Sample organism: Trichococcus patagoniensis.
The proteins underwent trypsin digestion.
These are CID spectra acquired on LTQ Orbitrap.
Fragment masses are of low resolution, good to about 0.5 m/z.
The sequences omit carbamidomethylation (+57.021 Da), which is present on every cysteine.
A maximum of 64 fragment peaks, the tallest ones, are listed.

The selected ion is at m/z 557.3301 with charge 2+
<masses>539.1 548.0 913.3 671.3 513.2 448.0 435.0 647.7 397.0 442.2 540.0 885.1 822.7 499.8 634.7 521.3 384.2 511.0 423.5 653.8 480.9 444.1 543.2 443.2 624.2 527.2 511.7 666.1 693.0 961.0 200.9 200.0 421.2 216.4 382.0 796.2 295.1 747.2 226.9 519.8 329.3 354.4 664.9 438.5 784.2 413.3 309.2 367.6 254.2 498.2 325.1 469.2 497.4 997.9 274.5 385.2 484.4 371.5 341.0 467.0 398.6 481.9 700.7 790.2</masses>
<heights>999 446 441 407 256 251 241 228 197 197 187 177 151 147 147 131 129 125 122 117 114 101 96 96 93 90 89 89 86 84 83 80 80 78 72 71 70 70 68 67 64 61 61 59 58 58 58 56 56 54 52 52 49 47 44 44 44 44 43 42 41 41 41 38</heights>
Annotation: b2 (200.9); prec-H2O^2+ (548.0); y7 (671.3); y8 (784.2); y9 (913.3)
Assignment: SLEIPAIVGSK (prob. 0.85)
Mods: none
Formula: C50H88N12O16
Calculated mass: 1112.6441 Da
Explained intensity: 18%
Cleavages seen: 3 of 10
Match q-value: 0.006
Source protein: Phosphoenolpyruvate-protein phosphotransferase (C8U37_10192, A0A2T5IR09)
Position in protein: 198-208
Protein's organism: Trichococcus patagoniensis
Observed mass: 1112.646 Da